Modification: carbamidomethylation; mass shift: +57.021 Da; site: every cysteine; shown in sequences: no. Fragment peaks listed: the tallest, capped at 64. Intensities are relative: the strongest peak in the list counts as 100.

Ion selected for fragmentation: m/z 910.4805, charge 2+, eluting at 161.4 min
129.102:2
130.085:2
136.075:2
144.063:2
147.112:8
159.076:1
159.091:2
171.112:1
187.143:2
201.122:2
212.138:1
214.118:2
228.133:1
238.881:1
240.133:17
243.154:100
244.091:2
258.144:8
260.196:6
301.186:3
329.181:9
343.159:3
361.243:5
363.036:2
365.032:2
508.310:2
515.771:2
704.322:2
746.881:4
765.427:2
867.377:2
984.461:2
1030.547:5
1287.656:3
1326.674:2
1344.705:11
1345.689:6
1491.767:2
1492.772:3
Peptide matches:
- GTVAFGSGLHQWAFTLK (prob. 0.99)
PTMs: none | Calculated monoisotopic mass: 1818.9417 Da | Error: +2.6 ppm | Cleavages seen: 10 of 16 | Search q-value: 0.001 | Observed mass: 1818.946 Da | Order taken from the database: G1-T2, G6-L9, H10-Q11, W12-A13
What each peak is: 129.102 y1-H2O | 130.085 y1-NH3 | 147.112 y1 | 159.076 b2 | 159.091 W immonium | 240.133 b3-H2O | 258.144 b3 | 260.196 y2 | 301.186 a4 | 329.181 b4 | 361.243 y3 | 508.310 y4 | 515.771 y8²⁺ | 765.427 y6 | 1030.547 y8 | 1344.705 y12 | 1491.767 y13 | 1492.772 y13 iso1

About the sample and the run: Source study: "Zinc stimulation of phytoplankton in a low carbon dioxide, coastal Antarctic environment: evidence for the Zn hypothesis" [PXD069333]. Sample details: organism: marine phytoplankton community (marine metagenome); material: seawater particulate biomass on GFF filter; setting: coastal Antarctic surface ocean, shipboard incubation; treatment: iron + zinc. The peptides result from digestion with trypsin. Instrument for these spectra: Orbitrap Fusion.